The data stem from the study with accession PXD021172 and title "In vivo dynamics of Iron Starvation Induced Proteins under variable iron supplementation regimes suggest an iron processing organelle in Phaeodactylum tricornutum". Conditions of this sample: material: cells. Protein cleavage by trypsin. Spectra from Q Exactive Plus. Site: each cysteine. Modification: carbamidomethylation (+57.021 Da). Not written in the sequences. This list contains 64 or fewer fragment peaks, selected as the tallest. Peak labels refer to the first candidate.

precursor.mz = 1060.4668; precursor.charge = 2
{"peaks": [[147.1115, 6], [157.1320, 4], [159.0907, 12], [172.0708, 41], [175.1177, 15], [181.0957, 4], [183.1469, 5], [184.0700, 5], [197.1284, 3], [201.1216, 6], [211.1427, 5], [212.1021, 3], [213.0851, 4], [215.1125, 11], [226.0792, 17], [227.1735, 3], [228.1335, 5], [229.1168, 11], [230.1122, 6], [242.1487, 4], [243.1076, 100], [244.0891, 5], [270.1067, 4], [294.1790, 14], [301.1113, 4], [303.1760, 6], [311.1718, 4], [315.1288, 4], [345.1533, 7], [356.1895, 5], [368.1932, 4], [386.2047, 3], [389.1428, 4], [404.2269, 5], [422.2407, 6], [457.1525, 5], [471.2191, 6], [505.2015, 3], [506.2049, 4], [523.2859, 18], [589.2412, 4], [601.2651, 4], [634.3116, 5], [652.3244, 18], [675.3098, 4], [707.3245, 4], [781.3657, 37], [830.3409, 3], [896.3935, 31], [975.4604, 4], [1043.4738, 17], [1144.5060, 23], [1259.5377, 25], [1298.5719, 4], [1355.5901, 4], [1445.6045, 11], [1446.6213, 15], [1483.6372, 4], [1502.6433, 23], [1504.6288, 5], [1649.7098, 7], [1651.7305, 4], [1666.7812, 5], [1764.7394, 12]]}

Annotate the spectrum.
147.1115: y1; 294.1790: y2; 422.2407: y3; 523.2859: y4; 652.3244: y5; 781.3657: y6; 896.3935: y7; 1043.4738: y8; 1144.5060: y9; 1259.5377: y10; 1445.6045: y11; 1502.6433: y12; 1649.7098: y13; 1764.7394: y14; 172.0708: b2; 243.1076: b3; 356.1895: b4; 471.2191: b5; 675.3098: b7; 404.2269: y3-H2O; 634.3116: y5-H2O; 226.0792: b3-NH3; 601.2651: b6-NH3; 215.1125: a3; 201.1216: int. ID-CO; 212.1021: int. TQ-H2O; 229.1168: int. ID; 230.1122: int. TQ; 242.1487: int. GAI; 506.2049: int. DFGW; 159.0907: W immonium

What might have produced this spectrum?
NGAIDFGWDTFDEETQFK (0.99)

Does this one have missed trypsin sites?
Missed sites: 0.

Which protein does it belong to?
Fucoxanthin-chlorophyll a-c binding protein C, chloroplastic (FCPC, Q08586), residues 148 to 165; the same sequence is also encoded elsewhere (other genes: 5).

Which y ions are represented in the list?
y1, y2, y3, y4, y5, y6, y7, y8, y9, y10, y11, y12, y13 and y14.

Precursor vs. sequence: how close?
+0.9 ppm, based on a calculated m/z of 1060.4658.